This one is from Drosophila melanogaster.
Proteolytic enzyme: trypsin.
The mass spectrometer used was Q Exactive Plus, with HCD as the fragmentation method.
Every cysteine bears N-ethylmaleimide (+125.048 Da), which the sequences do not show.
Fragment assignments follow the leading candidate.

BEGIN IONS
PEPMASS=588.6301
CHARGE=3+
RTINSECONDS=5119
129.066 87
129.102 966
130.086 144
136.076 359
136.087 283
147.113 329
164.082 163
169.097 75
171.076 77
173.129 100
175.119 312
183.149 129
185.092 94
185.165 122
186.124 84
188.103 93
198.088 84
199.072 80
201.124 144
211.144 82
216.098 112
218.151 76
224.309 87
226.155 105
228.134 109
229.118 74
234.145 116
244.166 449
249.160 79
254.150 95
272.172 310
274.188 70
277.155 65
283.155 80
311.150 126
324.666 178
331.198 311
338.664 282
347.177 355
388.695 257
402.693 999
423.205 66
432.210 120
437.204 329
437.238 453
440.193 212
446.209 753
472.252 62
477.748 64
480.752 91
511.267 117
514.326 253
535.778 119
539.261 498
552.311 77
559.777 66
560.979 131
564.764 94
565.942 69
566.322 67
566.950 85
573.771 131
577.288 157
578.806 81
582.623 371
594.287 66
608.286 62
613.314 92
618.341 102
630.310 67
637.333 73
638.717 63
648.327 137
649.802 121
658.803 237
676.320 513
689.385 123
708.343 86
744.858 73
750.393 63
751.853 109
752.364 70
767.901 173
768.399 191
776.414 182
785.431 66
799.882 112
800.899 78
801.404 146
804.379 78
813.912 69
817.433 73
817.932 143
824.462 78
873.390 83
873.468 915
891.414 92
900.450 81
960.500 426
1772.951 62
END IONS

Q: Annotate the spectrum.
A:
ion	m/z
y1-H2O	129.102
y1-NH3	130.086
a1	136.087
y1	147.113
b1	164.082
internal-TV-CO	173.129
internal-SP	185.092
internal-QS-CO	188.103
internal-QS-H2O	198.088
internal-TV	201.124
internal-QS	216.098
y2-H2O	226.155
internal-EV	229.118
y2	244.166
a2	283.155
b2	311.150
y3	331.198
b5^2	338.664
b6^2	402.693
b7-H2O^2	437.204
y9^2	437.238
b3	440.193
b7^2	446.209
y10^2	480.752
a4	511.267
y11-H2O^2	535.778
b4	539.261
b10-H2O^2	564.764
b10^2	573.771
p-H2O^3	582.623
b11-H2O^2	608.286
y12^2	613.314
y6	618.341
a5	648.327
b12-H2O^2	658.803
b5	676.320
y7	689.385
b13-H2O^2	708.343
b14-H2O^2	751.853
y8	776.414
y15^2	800.899
y15^2 M+1	801.404
b6	804.379
y9	873.468
b7	891.414
y10	960.500

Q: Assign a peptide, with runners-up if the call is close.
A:
1) (+26)-HFEVHQSPSASTVSPK - very likely

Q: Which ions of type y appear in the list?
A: y1, y2, y3, y6, y7, y8, y9, y10, y12 and y15.

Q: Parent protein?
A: LD15904p (pzg, Q9VP57), residues 433 to 448.

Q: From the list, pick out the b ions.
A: b1, b2, b3, b4, b5, b6, b7 and b10.